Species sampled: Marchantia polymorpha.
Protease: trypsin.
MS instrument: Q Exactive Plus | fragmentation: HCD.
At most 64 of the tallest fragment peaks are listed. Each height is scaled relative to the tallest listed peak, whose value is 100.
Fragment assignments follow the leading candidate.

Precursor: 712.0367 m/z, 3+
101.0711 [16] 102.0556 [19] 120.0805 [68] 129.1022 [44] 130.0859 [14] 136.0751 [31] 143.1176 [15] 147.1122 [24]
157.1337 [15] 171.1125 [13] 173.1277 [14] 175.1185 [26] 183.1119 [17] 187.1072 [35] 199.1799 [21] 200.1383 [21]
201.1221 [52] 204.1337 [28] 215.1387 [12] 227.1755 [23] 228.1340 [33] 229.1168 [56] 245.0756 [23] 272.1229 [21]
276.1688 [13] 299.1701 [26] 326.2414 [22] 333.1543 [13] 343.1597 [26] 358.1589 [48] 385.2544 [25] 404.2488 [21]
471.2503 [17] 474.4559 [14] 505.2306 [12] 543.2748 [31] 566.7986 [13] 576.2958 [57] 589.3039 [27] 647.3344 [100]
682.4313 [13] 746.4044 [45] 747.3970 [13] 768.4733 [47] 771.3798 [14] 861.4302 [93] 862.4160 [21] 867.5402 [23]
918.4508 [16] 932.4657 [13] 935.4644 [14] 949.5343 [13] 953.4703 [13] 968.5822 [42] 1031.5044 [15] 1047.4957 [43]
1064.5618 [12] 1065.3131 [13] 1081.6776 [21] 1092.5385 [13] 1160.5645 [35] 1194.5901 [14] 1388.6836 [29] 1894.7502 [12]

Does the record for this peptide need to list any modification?
No modifications to list.

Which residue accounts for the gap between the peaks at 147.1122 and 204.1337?
The gap equals 57.0215 and corresponds to glycine (G), which has a residue mass of 57.0215.

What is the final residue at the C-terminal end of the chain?
That is lysine (K).

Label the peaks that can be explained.
y1: 147.1122
y2: 204.1337
y4: 404.2488
y6: 576.2958
y7: 647.3344
y9: 861.4302
b2: 229.1168
b3: 358.1589
b6: 746.4044
b8: 932.4657
b9: 1047.4957
b10: 1160.5645
b12: 1388.6836
y1-H2O: 129.1022
y1-NH3: 130.0859
y2-NH3: 187.1072
b14-NH3++: 771.3798
a2: 201.1221
internal VA-CO: 143.1176
internal VA: 171.1125
internal LI-CO: 199.1799
internal LI: 227.1755
internal VAG: 228.1340
internal DE: 245.0756
internal FK: 276.1688
internal DVAG: 343.1597
internal DELF: 505.2306
imm. E: 102.0556
imm. F: 120.0805

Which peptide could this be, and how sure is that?
- LDELFKEGDLIDVAGDSIGK, 99%

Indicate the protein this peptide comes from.
Large ribosomal subunit protein uL3c (AXG93_4491s1200, A0A176WQE3), residues 244 to 263 (not unique: other genes encoding it, 1).

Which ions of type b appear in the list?
b2, b3, b6, b8, b9, b10 and b12.

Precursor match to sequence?
m/z calculated: 712.0353. Resulting error: +1.9 ppm.